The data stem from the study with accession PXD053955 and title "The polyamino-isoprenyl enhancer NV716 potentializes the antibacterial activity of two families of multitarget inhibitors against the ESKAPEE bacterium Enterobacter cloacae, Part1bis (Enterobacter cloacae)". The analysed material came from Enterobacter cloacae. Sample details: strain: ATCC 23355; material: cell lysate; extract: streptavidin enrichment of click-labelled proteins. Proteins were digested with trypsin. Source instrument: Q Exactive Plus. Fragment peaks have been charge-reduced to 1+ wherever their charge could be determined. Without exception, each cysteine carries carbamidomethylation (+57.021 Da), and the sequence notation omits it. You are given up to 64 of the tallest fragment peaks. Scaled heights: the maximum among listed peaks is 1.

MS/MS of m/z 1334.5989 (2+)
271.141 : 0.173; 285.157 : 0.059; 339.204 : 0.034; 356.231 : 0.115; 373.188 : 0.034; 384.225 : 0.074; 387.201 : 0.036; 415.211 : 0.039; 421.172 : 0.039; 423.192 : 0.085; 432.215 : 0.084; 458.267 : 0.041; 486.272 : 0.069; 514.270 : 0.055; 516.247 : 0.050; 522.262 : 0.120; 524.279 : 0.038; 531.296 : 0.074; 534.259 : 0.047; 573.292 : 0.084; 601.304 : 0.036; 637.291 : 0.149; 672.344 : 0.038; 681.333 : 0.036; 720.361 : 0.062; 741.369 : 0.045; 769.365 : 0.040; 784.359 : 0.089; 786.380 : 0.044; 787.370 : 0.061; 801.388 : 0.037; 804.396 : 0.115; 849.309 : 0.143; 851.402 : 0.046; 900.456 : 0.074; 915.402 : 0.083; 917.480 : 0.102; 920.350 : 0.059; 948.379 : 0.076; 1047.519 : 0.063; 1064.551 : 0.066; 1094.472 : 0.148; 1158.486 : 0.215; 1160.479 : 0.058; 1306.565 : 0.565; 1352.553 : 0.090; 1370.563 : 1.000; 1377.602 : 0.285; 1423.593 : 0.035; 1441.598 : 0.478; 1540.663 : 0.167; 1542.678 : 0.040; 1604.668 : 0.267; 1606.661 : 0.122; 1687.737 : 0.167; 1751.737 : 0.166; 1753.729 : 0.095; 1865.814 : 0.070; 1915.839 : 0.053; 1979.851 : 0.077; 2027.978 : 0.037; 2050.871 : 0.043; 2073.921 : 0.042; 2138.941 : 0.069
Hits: {"VGNIFSADLFYAPDGGEMFDVM[Oxidation]EK": "99%"}
PTMs: oxidation on M22
Monoisotopic mass: 2667.1873 Da
Intensity explained: 78%
Backbone bonds with an ion: 16 of 23
From protein: Purine nucleoside phosphorylase DeoD-type (deoD, A0A144DXX3)
Taxon: Enterobacter cloacae
Stretches of unproven order: V1-N3, P13-D14, G15-E17, M22-K24
Fragment assignments:
y3	423.192
y4	522.262
y5	637.291
y6	784.359
y7	915.402
y10	1158.486
y12	1370.563
y13	1441.598
y14	1604.668
y15	1751.737
y17	1979.851
y18	2050.871
b3	271.141
b4	384.225
b5	531.296
b8	804.396
b9	917.480
b10	1064.551
y4-CH4SO	458.267
y5-CH4SO	573.292
y6-CH4SO	720.361
y7-CH4SO	851.402
y12-CH4SO	1306.565
y12-H2O	1352.553
y13-CH4SO	1377.602
y13-H2O	1423.593
y14-CH4SO	1540.663
y15-CH4SO	1687.737
y19-CH4SO	2073.921
b5-NH3	514.270
b6-NH3	601.304
b7-NH3	672.344
b8-H2O	786.380
b8-NH3	787.370
b9-NH3	900.456
b10-NH3	1047.519
a4	356.231
int. GNI	285.157
int. FSAD	421.172